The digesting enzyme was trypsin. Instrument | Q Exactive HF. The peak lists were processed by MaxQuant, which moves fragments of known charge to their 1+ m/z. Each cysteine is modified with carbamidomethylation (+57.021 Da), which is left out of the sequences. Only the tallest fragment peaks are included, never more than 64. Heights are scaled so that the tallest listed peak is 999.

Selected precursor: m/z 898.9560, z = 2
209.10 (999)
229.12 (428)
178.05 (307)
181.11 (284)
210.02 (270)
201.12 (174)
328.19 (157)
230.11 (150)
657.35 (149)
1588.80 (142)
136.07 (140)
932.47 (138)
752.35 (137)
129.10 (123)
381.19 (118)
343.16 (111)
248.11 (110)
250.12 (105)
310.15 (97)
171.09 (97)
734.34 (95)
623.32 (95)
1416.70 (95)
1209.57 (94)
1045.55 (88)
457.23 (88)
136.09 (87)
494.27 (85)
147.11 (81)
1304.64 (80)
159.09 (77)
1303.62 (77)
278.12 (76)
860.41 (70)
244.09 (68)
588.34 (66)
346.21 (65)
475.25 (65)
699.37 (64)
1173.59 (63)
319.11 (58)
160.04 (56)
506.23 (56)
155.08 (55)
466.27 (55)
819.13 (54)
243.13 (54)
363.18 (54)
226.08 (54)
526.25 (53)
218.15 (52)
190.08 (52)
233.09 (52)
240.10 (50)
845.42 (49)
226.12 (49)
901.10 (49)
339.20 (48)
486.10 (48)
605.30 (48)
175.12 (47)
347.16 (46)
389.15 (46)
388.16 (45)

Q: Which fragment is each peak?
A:
147.11,y1 +K
218.15,y2 +A
346.21,y3 +Q
475.25,y4 +E
588.34,y5 +L
845.42,y7 +EQ
932.47,y8 +S
1045.55,y9 +L
1303.62,y11 +EE
1416.70,y12 +L
1588.80,y14 +TA
209.10,b2 +HA
310.15,b3 +T
381.19,b4 +A
494.27,b5 +L
623.32,b6 +E
752.35,b7 +E
1209.57,b11
605.30,b11++
129.10,y1-H2O
201.12,y2-NH3
457.23,y4-H2O
699.37,y6-NH3
363.18,b4-H2O
734.34,b7-H2O
1304.64,b12-H2O
181.11,a2
466.27,a5
243.13,int LE

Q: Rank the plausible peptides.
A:
1) HATALEELSEQLEQAK | 99%

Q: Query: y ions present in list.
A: y1, y2, y3, y4, y5, y7, y8, y9, y11, y12 and y14.

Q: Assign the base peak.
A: The peak at m/z 209.10 belongs to b2, i.e. the first 2 residues (HA), charge 1+.